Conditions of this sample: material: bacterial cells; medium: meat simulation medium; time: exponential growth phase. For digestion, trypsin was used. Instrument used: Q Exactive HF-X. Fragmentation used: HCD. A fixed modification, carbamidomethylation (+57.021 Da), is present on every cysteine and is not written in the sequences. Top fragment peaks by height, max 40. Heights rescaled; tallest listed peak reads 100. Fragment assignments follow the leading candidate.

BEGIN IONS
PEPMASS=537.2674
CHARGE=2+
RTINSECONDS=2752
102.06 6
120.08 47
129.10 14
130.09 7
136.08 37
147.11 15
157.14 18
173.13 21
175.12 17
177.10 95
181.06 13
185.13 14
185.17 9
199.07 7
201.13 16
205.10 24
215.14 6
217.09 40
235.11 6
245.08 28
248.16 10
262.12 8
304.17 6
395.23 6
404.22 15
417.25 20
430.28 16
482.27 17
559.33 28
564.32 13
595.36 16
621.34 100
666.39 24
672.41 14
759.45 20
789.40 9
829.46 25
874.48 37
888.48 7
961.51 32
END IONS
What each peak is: 147.11 is y1, 248.16 is y2, 395.23 is y3, 482.27 is y4, 595.36 is y5, 666.39 is y6, 829.46 is y7, 245.08 is b2, 129.10 is y1-H2O, 130.09 is y1-NH3, 217.09 is a2, 102.06 is immonium E, 120.08 is immonium F, 136.08 is immonium Y
Candidates, best first: {"DEYALSFTK": 0.99}
PTMs: none
Calculated monoisotopic mass: 1072.5077 Da
Backbone bonds with an ion: 7 of 8
From protein: Anaerobic ribonucleoside-triphosphate reductase (nrdD, A0A291BWD3)
Residues: 168-176
Neutral mass: 1072.520 Da
Order not fixed by the main ion series: D1-E2
Likely also present: LSDSLEAALR, charge 2, m/z 537.80; its peaks: 175.12 is y1, 201.13 is b2, 430.28 is y4, 559.33 is y5, 672.41 is y6, 759.45 is y7, 874.48 is y8, 961.51 is y9